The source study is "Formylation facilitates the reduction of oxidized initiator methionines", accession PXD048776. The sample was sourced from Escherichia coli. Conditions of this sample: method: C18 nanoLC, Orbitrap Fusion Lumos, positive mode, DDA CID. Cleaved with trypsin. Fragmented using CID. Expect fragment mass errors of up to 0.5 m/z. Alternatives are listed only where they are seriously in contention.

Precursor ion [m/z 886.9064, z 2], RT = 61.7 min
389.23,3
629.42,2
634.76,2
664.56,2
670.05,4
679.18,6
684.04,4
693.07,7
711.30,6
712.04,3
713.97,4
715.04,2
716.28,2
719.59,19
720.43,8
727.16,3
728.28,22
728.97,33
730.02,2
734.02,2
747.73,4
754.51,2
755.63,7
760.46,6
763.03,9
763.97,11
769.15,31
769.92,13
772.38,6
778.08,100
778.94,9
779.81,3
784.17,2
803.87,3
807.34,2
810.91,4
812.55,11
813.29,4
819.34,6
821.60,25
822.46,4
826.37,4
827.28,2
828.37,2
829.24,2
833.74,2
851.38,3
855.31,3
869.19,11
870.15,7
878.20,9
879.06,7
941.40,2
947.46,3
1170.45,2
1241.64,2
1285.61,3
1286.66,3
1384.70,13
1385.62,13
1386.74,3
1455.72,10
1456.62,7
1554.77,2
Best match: VHFQQADDDNDVAVSL
Confidence in the match: 99%
Calculated monoisotopic mass: 1771.8013 Da; Precursor mass error: -1.7 ppm; Intensity explained: 53%; Bonds covered: 9 of 15; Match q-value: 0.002; Source protein: PTS system galactitol-specific EIIA component (gatA, P69814); Residues: 82-97; Species: Escherichia coli; Neutral mass: 1771.798 Da; Stretches of unproven order: V1-A6, D9-N10
Annotated peaks: y4 at 389.23, b6 at 711.30, b13²⁺ at 728.28, b14-H2O²⁺ at 769.15, b14²⁺ at 778.08, b15-H2O²⁺ at 812.55, b15²⁺ at 821.60, b7 at 826.37, b7 iso1 at 827.28, parent-H2O²⁺ at 878.20, b8 at 941.40, y9 at 947.46, b10 at 1170.45, b11 at 1285.61, b11 iso1 at 1286.66, b12 at 1384.70, b12 iso1 at 1385.62, b13 at 1455.72, b13 iso1 at 1456.62, b14 at 1554.77